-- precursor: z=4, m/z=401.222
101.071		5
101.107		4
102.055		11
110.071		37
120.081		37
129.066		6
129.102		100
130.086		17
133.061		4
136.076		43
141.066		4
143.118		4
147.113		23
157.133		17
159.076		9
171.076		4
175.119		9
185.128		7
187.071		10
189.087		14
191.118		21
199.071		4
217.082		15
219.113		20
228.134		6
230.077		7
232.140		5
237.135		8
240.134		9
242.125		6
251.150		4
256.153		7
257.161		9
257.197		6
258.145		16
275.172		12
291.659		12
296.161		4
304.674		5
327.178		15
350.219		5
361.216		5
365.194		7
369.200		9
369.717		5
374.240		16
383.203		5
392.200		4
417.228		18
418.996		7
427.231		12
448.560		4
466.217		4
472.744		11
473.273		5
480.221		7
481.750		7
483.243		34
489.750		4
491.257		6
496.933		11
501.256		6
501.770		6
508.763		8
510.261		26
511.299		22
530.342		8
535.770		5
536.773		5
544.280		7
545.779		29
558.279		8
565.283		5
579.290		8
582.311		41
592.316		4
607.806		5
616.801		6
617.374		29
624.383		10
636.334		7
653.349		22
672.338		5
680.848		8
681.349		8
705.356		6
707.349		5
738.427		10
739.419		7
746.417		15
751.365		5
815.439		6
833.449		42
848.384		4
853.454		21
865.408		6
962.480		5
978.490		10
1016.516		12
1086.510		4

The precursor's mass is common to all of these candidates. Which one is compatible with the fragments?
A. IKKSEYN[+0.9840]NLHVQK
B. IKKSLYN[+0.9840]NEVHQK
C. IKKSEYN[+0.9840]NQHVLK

Chosen: A (IKKSEYN[+0.9840]NLHVQK). b and y ion matches: 17 for A, 7 for B and 13 for C.

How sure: 0.90
Also possible: IKKSEYNN[+0.9840]LHVQK (prob. 0.10)
Peak annotations for the first candidate: {"147.113": "y1 +K", "275.172": "y2 +Q", "374.240": "y3 +V", "511.299": "y4 +H", "256.153": "y4++", "624.383": "y5 +L", "738.427": "y6 +N", "369.717": "y6++", "853.454": "y7 +N[+0.9840]", "427.231": "y7++", "1016.516": "y8 +Y", "508.763": "y8++", "616.801": "y10++ +SE", "680.848": "y11++ +K", "496.933": "y12+++ +K", "978.490": "b8", "489.750": "b8++", "129.102": "y1-H2O", "130.086": "y1-NH3", "257.161": "y2-H2O", "258.145": "y2-NH3", "672.338": "y11-NH3++", "350.219": "internal LHV", "365.194": "internal NLH", "473.273": "internal KKSE", "480.221": "internal N[+0.9840]NLH", "101.071": "immonium Q", "101.107": "immonium K", "102.055": "immonium E", "110.071": "immonium H", "136.076": "immonium Y", "681.349": "y11++ M+1", "739.419": "y6 M+1"}